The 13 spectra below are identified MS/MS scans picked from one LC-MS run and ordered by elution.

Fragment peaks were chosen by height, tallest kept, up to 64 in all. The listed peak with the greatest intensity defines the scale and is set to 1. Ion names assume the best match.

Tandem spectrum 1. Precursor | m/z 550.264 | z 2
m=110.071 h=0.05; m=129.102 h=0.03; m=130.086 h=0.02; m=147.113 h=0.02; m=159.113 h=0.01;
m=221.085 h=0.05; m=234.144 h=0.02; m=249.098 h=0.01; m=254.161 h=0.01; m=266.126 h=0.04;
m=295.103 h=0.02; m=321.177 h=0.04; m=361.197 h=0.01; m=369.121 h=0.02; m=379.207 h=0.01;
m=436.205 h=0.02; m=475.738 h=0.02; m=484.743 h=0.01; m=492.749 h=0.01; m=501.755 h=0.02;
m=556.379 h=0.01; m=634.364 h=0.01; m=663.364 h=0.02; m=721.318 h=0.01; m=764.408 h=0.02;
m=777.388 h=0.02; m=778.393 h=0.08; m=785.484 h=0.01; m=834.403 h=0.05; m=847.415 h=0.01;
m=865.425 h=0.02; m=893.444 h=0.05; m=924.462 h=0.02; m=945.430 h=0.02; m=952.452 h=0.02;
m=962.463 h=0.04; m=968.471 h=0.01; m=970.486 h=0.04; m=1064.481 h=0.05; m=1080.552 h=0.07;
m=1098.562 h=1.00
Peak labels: 110.071 (immonium H); 249.098 (b2-NH3); 266.126 (b2); 361.197 (b3-H2O); 379.207 (b3); 475.738 (b8++); 721.318 (y6); 764.408 (b6); 834.403 (y7); 893.444 (b7); 945.430 (y8-NH3); 962.463 (y8)
Proposed sequence: HQIKQEEGM 99%
Calculated mass: 1098.5128 Da | Observed mass: 1098.513 Da | Residues the ladder does not order: K4-E6

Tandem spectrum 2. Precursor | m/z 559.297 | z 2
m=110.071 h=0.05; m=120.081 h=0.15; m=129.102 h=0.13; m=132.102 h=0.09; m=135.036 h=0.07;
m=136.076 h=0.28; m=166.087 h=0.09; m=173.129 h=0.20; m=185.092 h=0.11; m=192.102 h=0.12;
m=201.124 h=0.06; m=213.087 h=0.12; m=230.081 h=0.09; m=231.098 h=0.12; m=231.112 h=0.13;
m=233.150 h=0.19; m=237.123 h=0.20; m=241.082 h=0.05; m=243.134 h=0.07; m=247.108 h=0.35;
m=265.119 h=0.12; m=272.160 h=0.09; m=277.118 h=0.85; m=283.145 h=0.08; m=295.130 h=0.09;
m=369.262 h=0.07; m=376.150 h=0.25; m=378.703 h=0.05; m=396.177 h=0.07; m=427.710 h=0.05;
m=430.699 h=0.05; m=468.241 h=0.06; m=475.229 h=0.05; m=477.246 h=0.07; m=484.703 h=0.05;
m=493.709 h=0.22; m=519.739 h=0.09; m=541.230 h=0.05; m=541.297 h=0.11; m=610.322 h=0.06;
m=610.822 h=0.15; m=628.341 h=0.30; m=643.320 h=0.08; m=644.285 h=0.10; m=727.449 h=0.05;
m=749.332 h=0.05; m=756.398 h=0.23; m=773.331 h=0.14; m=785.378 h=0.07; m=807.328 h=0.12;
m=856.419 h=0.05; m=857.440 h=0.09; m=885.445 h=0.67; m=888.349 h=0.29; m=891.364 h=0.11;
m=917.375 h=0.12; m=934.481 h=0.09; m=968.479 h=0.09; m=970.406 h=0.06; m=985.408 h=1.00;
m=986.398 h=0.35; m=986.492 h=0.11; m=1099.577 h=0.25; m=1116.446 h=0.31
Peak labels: 132.102 (y1); 233.150 (y2); 369.262 (b3); 378.703 (b7++); 628.341 (b6); 749.332 (y7); 756.398 (b7); 885.445 (b8); 968.479 (b9-H2O); 986.492 (b9)
Proposed sequence: RLVGSDQETL 99%
Calculated mass: 1116.5775 Da | Observed mass: 1116.579 Da | Residues the ladder does not order: R1-V3, G4-D6

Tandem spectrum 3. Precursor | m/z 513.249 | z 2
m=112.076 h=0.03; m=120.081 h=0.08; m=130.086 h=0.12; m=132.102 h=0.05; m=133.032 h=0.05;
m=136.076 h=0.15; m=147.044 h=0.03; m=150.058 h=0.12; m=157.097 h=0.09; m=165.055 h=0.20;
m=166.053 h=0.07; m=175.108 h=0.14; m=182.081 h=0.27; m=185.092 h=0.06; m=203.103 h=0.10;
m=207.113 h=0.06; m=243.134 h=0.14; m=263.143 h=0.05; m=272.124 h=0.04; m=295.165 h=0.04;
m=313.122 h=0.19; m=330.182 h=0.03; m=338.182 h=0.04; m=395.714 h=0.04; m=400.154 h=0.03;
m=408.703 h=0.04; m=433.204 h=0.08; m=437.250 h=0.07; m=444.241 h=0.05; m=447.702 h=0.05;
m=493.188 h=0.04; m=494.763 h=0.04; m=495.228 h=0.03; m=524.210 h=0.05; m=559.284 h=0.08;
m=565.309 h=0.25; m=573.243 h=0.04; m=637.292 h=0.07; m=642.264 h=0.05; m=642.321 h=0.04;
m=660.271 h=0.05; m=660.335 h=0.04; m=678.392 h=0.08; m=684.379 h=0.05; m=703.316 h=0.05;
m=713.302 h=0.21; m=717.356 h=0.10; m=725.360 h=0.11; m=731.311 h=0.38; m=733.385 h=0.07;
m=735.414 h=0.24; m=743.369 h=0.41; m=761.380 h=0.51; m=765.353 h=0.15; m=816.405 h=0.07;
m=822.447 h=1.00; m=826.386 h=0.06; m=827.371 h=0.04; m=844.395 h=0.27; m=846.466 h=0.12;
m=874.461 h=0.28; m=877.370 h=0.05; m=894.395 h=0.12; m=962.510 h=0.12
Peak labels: 132.102 (y1); 157.097 (a2); 185.092 (b2); 243.134 (y2-H2O); 272.124 (b3); 447.702 (b8++); 524.210 (b5); 637.292 (b6); 765.353 (b7); 877.370 (b8-NH3); 894.395 (b8)
Proposed sequence: SPSHDLQEL 90%
Calculated mass: 1024.4825 Da | Observed mass: 1024.483 Da | Residues the ladder does not order: S1-P2, H4-D5
Likely co-fragmented peptide: TTSGIQVRY (2+, m/z 512.77): 182.081 (y1); 203.103 (b2); 338.182 (y2); 437.250 (y3); 565.309 (y4); 678.392 (y5); 735.414 (y6); 822.447 (y7)

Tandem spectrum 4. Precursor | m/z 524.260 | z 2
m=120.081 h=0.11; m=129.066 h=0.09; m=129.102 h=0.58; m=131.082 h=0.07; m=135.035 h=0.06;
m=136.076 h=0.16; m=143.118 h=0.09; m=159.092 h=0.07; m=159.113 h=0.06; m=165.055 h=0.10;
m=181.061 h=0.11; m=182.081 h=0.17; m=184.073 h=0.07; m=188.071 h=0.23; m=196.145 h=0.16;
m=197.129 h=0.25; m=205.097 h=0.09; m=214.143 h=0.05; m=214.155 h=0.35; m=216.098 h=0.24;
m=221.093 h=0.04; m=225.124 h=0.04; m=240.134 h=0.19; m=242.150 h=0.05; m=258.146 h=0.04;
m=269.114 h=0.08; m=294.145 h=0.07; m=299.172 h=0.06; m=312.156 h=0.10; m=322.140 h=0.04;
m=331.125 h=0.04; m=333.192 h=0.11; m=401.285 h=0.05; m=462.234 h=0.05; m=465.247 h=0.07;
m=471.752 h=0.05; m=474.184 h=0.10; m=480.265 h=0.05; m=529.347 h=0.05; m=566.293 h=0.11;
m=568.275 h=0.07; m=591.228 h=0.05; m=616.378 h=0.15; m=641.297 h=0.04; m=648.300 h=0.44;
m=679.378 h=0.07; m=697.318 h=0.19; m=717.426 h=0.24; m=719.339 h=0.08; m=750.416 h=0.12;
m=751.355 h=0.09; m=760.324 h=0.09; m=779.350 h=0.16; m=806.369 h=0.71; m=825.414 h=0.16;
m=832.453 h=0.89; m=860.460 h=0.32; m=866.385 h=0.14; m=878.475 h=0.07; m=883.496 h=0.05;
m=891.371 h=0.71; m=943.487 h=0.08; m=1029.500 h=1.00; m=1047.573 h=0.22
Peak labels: 159.092 (immonium W); 205.097 (y1); 214.155 (a2); 216.098 (SAG internal); 225.124 (b2-NH3); 242.150 (b2); 312.156 (b3-NH3); 333.192 (y2); 462.234 (y3); 568.275 (b6-H2O); 648.300 (y5); 697.318 (b7-H2O); 719.339 (y6); 806.369 (y7); 825.414 (b8-H2O)
Proposed sequence: QISAGEEKW 99%
Calculated mass: 1046.5033 Da | Observed mass: 1046.505 Da | Residues the ladder does not order: Q1-I2, G5-E6
Likely co-fragmented peptide: GVMDRGYSY (2+, m/z 524.23): 182.081 (y1); 269.114 (y2); 760.324 (y6); 779.350 (b7); 866.385 (b8); 891.371 (y7)

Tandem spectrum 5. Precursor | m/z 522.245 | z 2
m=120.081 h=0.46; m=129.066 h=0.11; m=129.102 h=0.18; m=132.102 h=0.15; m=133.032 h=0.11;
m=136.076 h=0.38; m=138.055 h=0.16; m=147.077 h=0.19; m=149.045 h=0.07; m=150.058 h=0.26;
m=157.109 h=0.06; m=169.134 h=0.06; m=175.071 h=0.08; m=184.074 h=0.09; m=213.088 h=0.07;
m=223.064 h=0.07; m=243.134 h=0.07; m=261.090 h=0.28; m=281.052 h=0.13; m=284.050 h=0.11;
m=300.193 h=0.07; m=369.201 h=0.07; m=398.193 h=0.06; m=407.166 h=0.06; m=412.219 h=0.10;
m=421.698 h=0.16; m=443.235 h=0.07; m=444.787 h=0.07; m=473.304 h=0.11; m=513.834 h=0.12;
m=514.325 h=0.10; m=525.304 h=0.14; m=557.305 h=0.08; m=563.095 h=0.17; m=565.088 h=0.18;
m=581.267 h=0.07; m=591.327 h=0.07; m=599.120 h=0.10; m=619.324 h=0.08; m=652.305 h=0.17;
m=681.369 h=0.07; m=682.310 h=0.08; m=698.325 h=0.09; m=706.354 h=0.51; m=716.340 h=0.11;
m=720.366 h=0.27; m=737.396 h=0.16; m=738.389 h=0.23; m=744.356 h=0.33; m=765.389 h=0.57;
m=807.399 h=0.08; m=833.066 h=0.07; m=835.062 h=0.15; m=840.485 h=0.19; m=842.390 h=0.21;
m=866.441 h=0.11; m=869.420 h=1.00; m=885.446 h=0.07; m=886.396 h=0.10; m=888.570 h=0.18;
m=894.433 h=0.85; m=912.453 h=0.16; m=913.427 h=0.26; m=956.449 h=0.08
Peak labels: 136.076 (immonium Y); 147.077 (a2); 150.058 (y1); 175.071 (b2); 243.134 (LE internal); 261.090 (y2-H2O); 581.267 (b5); 619.324 (y5); 652.305 (b6); 706.354 (y6); 737.396 (a7); 765.389 (b7); 866.441 (a8); 869.420 (y7); 894.433 (b8); 956.449 (y8)
Proposed sequence: SSYSRALEM 99%
Calculated mass: 1042.4753 Da | Observed mass: 1042.475 Da | Residues the ladder does not order: none

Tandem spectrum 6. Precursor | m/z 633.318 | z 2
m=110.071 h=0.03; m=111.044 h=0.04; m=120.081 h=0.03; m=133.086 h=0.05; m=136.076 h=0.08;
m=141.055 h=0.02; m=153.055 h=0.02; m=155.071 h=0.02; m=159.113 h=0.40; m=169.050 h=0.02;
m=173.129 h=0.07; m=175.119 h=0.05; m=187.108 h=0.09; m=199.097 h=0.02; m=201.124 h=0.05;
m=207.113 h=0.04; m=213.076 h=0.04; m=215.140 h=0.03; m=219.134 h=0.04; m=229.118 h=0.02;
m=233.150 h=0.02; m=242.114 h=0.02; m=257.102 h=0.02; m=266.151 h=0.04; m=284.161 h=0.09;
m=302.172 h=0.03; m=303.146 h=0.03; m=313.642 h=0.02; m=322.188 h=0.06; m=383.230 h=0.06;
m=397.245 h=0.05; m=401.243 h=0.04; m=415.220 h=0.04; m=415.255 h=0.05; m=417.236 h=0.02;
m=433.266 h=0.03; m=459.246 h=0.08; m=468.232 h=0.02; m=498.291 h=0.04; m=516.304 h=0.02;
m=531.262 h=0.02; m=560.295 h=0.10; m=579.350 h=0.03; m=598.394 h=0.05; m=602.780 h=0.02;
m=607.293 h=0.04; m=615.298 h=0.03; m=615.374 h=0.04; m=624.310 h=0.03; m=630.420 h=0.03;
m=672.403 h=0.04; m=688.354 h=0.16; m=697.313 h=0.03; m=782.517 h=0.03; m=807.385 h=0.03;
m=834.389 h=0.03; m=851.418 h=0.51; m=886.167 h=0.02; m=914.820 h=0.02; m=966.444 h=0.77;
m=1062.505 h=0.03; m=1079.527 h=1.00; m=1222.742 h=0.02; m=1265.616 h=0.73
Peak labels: 110.071 (immonium H); 120.081 (immonium F); 136.076 (immonium Y); 159.113 (a2); 175.119 (y1); 187.108 (b2); 201.124 (ID-CO internal); 229.118 (ID internal); 322.188 (y2); 415.220 (b4); 459.246 (y3); 531.262 (y8-H2O++); 560.295 (y4); 624.310 (prec-H2O++); 688.354 (y5); 807.385 (b7); 834.389 (y6-NH3); 851.418 (y6); 966.444 (y7); 1062.505 (y8-NH3); 1079.527 (y8)
Proposed sequence: SVIDYQTHFR 99%
Calculated mass: 1264.6200 Da | Observed mass: 1264.621 Da | Residues the ladder does not order: S1-V2

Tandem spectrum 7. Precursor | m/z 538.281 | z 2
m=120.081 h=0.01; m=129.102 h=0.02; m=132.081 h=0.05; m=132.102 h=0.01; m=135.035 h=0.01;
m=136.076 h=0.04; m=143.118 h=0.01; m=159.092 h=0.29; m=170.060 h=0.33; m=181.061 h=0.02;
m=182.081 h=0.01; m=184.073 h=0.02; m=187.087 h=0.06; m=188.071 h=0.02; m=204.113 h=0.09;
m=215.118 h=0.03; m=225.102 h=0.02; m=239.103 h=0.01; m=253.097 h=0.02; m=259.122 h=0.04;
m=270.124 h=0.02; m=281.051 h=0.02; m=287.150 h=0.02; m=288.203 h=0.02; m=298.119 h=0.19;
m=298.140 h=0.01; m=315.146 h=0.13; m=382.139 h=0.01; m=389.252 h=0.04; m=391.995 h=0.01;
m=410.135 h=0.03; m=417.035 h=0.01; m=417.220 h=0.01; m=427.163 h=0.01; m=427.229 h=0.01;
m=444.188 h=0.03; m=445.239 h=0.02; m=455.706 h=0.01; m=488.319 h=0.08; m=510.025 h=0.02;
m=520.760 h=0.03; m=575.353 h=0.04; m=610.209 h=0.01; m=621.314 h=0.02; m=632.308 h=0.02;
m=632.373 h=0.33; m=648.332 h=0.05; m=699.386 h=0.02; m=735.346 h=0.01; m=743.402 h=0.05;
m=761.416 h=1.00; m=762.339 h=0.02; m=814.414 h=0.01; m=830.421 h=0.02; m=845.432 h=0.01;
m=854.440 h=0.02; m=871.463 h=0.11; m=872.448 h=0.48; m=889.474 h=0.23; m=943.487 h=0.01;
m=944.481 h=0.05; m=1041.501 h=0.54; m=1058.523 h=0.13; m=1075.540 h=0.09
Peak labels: 132.102 (y1); 159.092 (immonium W); 287.150 (a2); 288.203 (y2); 298.119 (b2-NH3); 315.146 (b2); 389.252 (y3); 427.163 (b3-NH3); 444.188 (b3); 445.239 (y8++); 488.319 (y4); 575.353 (y5); 632.373 (y6); 743.402 (y7-H2O); 761.416 (y7); 871.463 (y8-H2O); 872.448 (y8-NH3); 889.474 (y8)
Proposed sequence: WQEGSVTRL 99%
Calculated mass: 1074.5458 Da | Observed mass: 1074.547 Da | Residues the ladder does not order: none

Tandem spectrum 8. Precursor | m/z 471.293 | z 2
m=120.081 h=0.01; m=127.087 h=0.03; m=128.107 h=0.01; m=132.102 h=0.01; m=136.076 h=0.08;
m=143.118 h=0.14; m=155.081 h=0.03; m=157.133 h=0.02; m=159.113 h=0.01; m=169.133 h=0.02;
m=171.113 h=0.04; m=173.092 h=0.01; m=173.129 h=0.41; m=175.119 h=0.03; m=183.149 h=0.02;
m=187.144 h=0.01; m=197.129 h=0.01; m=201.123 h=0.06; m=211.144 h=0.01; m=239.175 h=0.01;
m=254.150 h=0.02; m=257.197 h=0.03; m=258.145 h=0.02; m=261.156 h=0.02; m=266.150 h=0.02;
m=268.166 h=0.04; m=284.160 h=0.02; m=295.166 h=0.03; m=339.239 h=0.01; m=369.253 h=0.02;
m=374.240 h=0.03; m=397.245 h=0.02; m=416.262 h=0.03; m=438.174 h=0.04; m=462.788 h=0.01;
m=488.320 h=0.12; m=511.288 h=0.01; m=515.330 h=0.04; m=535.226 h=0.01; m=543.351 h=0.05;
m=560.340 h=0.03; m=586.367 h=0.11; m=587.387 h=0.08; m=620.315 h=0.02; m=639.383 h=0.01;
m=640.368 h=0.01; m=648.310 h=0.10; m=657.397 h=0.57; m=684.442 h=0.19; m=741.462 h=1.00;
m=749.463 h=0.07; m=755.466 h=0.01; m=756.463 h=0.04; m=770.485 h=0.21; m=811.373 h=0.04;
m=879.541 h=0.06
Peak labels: 127.087 (GP-CO internal); 155.081 (GP internal); 169.133 (PV-CO internal); 173.129 (a2); 175.119 (y1); 197.129 (PV internal); 201.123 (b2); 254.150 (VGP internal); 258.145 (b3); 397.245 (PVLS internal); 488.320 (y4); 587.387 (y5); 684.442 (y6); 741.462 (y7); 749.463 (b8-H2O)
Proposed sequence: TVGPVLSIR 99%
Calculated mass: 940.5706 Da | Observed mass: 940.571 Da | Residues the ladder does not order: T1-V2, L6-I8

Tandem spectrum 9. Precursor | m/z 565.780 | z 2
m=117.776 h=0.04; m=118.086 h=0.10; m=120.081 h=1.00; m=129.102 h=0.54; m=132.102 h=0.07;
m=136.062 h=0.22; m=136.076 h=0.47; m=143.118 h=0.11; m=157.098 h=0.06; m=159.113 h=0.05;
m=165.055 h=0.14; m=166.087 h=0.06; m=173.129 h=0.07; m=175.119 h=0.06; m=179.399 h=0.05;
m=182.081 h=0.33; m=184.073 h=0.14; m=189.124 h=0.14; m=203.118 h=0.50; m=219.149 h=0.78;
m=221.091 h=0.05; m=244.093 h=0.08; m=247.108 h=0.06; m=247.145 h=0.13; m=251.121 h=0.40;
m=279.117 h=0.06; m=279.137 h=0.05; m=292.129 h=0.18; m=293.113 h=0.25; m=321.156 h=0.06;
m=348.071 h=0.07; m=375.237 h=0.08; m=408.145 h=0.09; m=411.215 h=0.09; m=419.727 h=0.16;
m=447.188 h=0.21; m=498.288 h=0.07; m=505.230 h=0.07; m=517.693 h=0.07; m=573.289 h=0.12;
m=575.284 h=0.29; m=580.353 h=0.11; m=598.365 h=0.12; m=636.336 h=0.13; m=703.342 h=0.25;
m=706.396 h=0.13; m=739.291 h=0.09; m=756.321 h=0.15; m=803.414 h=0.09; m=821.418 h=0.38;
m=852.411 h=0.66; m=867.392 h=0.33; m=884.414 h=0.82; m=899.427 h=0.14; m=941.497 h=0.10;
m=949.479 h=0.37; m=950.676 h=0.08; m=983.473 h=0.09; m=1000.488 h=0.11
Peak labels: 120.081 (immonium F); 136.076 (immonium Y); 182.081 (y1); 219.149 (a2); 244.093 (DQ internal); 247.145 (b2); 292.129 (y2-H2O); 293.113 (y2-NH3); 375.237 (b3); 408.145 (y3-NH3); 411.215 (b7++); 447.188 (PSFD internal); 706.396 (b6); 739.291 (y6-NH3); 756.321 (y6); 803.414 (b7-H2O); 821.418 (b7); 867.392 (y7-NH3); 884.414 (y7); 949.479 (b8); 983.473 (y8)
Proposed sequence: FVKPSFDQY 99%
Calculated mass: 1129.5444 Da | Observed mass: 1129.545 Da | Residues the ladder does not order: P4-F6

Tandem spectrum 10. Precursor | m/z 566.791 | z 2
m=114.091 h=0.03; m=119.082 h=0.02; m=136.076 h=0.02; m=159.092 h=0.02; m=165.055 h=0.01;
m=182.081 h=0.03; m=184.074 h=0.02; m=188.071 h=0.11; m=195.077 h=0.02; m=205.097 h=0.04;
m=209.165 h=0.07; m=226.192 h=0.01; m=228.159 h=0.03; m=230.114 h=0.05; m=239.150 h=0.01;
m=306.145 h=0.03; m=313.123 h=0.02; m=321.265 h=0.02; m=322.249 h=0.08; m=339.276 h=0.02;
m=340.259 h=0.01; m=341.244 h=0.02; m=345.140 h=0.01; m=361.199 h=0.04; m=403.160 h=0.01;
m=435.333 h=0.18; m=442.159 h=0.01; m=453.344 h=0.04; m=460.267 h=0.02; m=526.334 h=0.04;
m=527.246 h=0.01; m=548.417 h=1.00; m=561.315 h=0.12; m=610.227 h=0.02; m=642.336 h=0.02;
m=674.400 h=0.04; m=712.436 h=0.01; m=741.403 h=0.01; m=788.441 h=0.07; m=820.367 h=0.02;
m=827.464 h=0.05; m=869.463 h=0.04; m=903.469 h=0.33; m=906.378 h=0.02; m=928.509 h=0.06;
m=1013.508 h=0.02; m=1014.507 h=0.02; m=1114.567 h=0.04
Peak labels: 159.092 (immonium W); 205.097 (y1); 230.114 (b2); 345.140 (b3); 361.199 (y2); 442.159 (b4-NH3); 460.267 (y3); 561.315 (y4); 674.400 (y5); 788.441 (y6); 903.469 (y7); 1013.508 (y8-H2O); 1014.507 (y8-NH3)
Proposed sequence: TQDNITVRW 99%
Calculated mass: 1131.5673 Da | Observed mass: 1131.567 Da | Residues the ladder does not order: T1-Q2
Likely co-fragmented peptide: KQIGVSVDTW (2+, m/z 566.80): 306.145 (y2); 526.334 (b5); 712.436 (b7); 827.464 (b8); 928.509 (b9)

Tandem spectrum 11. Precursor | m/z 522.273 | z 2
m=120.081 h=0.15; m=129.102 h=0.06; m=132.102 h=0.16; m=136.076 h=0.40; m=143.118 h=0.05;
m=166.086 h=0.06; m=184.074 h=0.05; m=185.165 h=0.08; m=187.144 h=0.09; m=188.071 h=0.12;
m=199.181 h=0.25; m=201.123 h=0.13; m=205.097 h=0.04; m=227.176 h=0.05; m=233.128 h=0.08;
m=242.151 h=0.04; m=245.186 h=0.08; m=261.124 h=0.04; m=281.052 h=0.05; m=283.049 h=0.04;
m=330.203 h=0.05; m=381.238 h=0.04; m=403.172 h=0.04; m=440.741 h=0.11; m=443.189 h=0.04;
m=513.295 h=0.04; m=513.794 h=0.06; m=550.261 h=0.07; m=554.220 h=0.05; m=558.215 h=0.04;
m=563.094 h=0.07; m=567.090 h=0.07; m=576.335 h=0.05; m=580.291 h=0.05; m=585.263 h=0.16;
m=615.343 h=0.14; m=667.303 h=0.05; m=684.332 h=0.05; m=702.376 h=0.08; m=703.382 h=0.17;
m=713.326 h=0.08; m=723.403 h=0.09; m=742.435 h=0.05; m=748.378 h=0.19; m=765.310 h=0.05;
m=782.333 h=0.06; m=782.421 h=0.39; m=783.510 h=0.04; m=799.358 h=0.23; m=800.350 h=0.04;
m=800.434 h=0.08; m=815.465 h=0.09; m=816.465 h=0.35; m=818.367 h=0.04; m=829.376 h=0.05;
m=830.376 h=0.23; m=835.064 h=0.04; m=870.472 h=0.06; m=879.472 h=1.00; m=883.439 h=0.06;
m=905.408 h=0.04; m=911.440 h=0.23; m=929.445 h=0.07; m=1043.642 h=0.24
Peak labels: 132.102 (y1); 227.176 (y2-H2O); 242.151 (b2); 245.186 (y2); 585.263 (b5); 667.303 (b6-NH3); 684.332 (b6); 782.333 (b7-NH3); 799.358 (b7)
Proposed sequence: IQDNNVDLI 90%
Calculated mass: 1042.5295 Da | Observed mass: 1042.531 Da | Residues the ladder does not order: I1-Q2, D3-N5

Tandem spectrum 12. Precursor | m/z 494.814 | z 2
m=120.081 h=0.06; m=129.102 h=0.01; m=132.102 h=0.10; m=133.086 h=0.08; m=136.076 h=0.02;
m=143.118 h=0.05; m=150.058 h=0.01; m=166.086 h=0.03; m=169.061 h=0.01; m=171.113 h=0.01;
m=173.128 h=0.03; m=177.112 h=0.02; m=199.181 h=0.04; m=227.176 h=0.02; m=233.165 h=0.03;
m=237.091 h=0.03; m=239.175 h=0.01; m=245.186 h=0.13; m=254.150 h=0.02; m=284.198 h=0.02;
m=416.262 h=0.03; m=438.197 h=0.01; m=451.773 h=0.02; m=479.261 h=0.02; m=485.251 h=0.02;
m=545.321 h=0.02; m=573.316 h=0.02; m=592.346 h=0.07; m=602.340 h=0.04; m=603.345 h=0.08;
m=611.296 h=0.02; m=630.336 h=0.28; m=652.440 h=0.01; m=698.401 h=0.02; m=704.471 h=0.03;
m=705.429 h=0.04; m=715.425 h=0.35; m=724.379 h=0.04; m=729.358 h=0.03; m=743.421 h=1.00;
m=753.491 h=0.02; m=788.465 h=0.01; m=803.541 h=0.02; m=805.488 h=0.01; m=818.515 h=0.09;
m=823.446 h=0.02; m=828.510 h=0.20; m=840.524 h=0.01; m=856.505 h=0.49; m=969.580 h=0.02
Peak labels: 120.081 (immonium F); 129.102 (y1-H2O); 143.118 (a2); 171.113 (b2); 284.198 (b3); 479.261 (y4); 592.346 (y5); 705.429 (y6); 818.515 (y7)
Proposed sequence: AVLLLFANK 90%
Calculated mass: 987.6117 Da | Observed mass: 987.613 Da | Residues the ladder does not order: A1-V2, F6-K9
Likely co-fragmented peptide: SPLKLLTSM (2+, m/z 495.29): 150.058 (y1); 237.091 (y2); 652.440 (b6); 753.491 (b7); 805.488 (y7); 840.524 (b8)

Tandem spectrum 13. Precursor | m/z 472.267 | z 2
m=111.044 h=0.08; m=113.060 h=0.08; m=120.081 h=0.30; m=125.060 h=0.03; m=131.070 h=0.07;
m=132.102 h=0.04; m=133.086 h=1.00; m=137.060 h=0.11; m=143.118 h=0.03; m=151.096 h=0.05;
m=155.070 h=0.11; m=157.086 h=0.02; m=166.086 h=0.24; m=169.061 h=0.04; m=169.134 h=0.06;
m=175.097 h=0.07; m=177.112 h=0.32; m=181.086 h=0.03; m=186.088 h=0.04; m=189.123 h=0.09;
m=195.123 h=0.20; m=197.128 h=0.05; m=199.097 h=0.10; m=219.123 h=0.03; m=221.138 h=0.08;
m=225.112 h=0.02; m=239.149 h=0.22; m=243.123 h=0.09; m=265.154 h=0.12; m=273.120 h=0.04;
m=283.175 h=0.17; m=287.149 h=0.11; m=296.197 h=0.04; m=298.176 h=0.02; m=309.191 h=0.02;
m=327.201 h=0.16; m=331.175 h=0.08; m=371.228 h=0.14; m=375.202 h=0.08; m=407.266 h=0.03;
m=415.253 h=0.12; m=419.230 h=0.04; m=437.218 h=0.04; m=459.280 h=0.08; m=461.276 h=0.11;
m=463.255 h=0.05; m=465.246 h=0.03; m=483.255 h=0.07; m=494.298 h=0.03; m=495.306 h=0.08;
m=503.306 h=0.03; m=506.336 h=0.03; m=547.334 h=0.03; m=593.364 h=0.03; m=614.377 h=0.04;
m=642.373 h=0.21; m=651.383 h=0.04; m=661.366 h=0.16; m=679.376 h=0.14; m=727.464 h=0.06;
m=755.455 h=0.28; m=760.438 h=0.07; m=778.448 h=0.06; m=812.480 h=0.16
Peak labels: 120.081 (immonium F); 166.086 (y1); 169.061 (b2-NH3); 186.088 (b2); 265.154 (y2); 273.120 (b3); 296.197 (PVV internal); 298.176 (SPL internal); 407.266 (PLPV internal); 461.276 (y4); 463.255 (prec-H2O++); 465.246 (b5-H2O); 483.255 (b5); 506.336 (PLPVV internal); 651.383 (a7); 661.366 (b7-H2O); 679.376 (b7); 760.438 (b8-H2O); 778.448 (b8)
Proposed sequence: GQSPLPVVF 99%
Calculated mass: 942.5175 Da | Observed mass: 942.519 Da | Residues the ladder does not order: G1-Q2, P4-L5, P6-V7

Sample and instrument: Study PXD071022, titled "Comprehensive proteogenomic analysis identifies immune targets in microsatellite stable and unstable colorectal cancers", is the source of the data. Sample from Homo sapiens. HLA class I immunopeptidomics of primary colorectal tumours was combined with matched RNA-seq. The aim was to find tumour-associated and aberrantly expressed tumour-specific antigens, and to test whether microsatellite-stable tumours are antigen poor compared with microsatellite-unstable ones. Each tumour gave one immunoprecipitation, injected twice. The sample: material: primary tumor tissue (colon); clinical group: gastrointestinal stromal tumor; extract: HLA class I peptides (W6/32 immunoprecipitation). Keep in mind that nobody digested this sample with a protease before measuring it. Instrument of acquisition: Orbitrap Ascend.